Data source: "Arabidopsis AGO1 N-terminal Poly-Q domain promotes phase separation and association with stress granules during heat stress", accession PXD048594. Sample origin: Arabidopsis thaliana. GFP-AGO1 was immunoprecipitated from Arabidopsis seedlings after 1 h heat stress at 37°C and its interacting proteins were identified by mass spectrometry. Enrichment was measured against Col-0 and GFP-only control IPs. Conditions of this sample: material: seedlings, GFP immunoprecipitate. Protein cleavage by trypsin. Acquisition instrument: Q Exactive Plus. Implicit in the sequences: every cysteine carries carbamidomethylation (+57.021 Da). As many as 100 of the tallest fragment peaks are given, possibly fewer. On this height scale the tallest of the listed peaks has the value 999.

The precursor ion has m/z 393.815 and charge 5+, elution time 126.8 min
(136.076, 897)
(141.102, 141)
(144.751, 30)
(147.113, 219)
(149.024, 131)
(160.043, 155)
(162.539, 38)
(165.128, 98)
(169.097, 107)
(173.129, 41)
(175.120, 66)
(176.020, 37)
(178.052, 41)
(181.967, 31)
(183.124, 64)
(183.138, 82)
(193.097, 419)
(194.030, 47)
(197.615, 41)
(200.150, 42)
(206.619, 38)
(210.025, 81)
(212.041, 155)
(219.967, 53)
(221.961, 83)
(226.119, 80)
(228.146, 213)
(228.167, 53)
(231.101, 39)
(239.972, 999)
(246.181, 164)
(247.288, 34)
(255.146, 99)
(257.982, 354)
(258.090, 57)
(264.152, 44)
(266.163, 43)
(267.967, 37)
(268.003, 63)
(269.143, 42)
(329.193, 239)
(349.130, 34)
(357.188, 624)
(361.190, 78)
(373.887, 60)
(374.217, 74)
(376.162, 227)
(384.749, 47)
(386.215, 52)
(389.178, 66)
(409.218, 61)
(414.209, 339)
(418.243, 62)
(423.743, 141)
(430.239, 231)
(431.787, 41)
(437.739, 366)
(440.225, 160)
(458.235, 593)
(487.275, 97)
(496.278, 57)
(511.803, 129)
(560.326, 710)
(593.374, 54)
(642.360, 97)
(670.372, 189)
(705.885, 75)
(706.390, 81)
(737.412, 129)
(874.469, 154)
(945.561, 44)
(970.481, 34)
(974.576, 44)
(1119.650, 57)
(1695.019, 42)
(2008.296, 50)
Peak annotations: 147.11 -> y1 +K | 246.18 -> y2 +V | 593.37 -> y5 +PIH | 431.79 -> y7(2+) +IR | 511.80 -> y8(2+) +C | 1119.65 -> y9 +P | 560.33 -> y9(2+) | 373.89 -> y9(3+) | 670.37 -> y11(2+) +GY | 705.89 -> y12(2+) +A | 228.15 -> b2 +RA | 357.19 -> b3 +E | 458.24 -> b4 +T | 440.23 -> b4-18 | 269.14 -> b5-18(2+) | 200.15 -> a2 | 329.19 -> a3 | 430.24 -> a4 | 141.10 -> internal-PA-28 | 169.10 -> internal-PA | 226.12 -> internal-PAG | 258.09 -> internal-PC | 737.41 -> internal-PCIRPI | 136.08 -> immonium Y | 706.39 -> y12(2+) M+1
Possible identities:
1. RAETPAGYPCIRPIHVK | 0.99
Modifications: only the fixed ones | Explained intensity: 49% | Bonds covered: 11 of 16 | Observed mass: 1964.039 Da